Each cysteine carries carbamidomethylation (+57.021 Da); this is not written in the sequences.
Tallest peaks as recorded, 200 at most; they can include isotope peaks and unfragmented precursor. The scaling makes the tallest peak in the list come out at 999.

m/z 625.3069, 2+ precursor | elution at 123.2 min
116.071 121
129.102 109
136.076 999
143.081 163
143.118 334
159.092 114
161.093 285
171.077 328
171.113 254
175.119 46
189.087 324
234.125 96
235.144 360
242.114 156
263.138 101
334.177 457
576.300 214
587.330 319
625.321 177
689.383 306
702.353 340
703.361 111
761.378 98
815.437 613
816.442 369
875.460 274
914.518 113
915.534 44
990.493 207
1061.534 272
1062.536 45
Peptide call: STADWLEQTAK (99%)
Modifications: none; Precursor error: +0.5 ppm; Explained intensity: 34%; Backbone bonds with an ion: 5 of 10; Source protein: ATP-dependent DNA helicase DinG (dinG, Q88NS9); Position in protein: 282-292; Protein's organism: Pseudomonas putida; Neutral mass: 1248.599 Da; Stretches of unproven order: S1-T2, E7-K11
What each peak is:
* 576.300 = y5
* 689.383 = y6 +L
* 875.460 = y7 +W
* 990.493 = y8 +D
* 1061.534 = y9 +A
* 189.087 = b2 +ST
* 129.102 = y1-18
* 171.077 = b2-18
* 242.114 = b3-18
* 161.093 = a2
* 159.092 = immonium W
* 1062.536 = y9+i
Probably mixed in: AVYVLDGQNLR [z=2] - b2 171.113, y1 175.119, b3 334.177, y5 587.330, y6 702.353, y7 815.437

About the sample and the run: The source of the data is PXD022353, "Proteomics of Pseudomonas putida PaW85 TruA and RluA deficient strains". The specimen is from Pseudomonas putida KT2440. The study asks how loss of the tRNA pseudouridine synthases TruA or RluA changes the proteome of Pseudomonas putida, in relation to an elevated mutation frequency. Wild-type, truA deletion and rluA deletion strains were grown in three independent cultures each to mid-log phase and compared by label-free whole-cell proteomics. Protease for the digest: trypsin. These spectra were measured on LTQ Orbitrap XL.